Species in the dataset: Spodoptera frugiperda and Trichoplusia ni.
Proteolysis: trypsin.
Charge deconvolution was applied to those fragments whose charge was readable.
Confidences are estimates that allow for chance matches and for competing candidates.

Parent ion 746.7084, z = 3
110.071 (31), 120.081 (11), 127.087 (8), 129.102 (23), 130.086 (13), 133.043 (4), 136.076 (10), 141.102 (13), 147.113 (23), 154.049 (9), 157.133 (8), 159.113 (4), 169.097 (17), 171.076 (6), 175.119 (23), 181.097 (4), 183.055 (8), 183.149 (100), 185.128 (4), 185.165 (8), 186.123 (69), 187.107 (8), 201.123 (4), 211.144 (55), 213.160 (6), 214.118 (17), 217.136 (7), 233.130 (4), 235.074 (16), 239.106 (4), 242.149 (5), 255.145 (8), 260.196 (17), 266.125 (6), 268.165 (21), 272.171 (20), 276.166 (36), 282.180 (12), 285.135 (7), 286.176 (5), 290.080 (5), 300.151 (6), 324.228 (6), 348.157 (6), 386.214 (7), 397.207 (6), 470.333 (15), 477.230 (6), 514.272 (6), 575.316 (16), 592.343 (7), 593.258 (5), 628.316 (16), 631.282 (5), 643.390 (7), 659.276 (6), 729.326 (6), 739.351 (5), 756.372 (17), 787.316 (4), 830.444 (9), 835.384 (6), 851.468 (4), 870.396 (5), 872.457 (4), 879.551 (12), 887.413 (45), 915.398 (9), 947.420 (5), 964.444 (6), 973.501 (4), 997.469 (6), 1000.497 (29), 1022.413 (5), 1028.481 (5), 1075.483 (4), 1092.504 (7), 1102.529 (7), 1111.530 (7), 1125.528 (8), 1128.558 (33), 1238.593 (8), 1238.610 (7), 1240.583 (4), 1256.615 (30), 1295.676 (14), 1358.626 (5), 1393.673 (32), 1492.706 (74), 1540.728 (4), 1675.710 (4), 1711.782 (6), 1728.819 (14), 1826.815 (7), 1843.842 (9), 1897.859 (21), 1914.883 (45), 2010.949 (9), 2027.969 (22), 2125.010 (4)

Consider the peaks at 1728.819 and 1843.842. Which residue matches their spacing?
A gap of 115.023 fits aspartate (D), residue mass 115.027.

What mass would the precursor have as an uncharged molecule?
It is 2237.103 Da, since (m/z − 1.00728) × 3 gives that value.

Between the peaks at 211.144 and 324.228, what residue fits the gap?
They sit 113.084 apart, and that matches leucine or isoleucine (L/I) (residue mass 113.084).

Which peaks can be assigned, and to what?
175.12 -> y1 +R; 272.17 -> y2 +P; 386.21 -> y3 +N; 514.27 -> y4 +Q; 628.32 -> y5 +N; 756.37 -> y6 +Q; 887.41 -> y7 +M; 1000.50 -> y8 +I; 1128.56 -> y9 +Q; 1256.62 -> y10 +Q; 1393.67 -> y11 +H; 1540.73 -> y12 +F; 1728.82 -> y14 +TS; 1843.84 -> y15 +D; 1914.88 -> y16 +A; 2027.97 -> y17 +I; 2125.01 -> y18 +P; 211.14 -> b2 +LP; 324.23 -> b3 +I; 1238.61 -> b11; 255.15 -> y2-NH3; 739.35 -> y6-NH3; 1111.53 -> y9-NH3; 1711.78 -> y14-NH3; 1826.82 -> y15-NH3; 1897.86 -> y16-NH3; 2010.95 -> y17-NH3; 183.15 -> a2; 157.13 -> internal IA-CO; 185.13 -> internal IA; 242.15 -> internal QI; 266.13 -> internal HQ; 282.18 -> internal PIA; 285.14 -> internal FH; 397.21 -> internal PIAD; 110.07 -> imm. H; 120.08 -> imm. F

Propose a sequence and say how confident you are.
LPIADTSFHQQIMQNQNPR (secure, 99%)

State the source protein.
Histone deacetylase (LOC118269201, A0A9R0F0S6, Spodoptera frugiperda), residues 39 to 57 (other genes whose proteins hold it: 1).

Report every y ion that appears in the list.
y1, y2, y3, y4, y5, y6, y7, y8, y9, y10, y11, y12, y14, y15, y16, y17 and y18.

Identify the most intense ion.
At m/z 183.149 the ion is a2, which denotes the first 2 residues (LP), charge 1+, minus CO.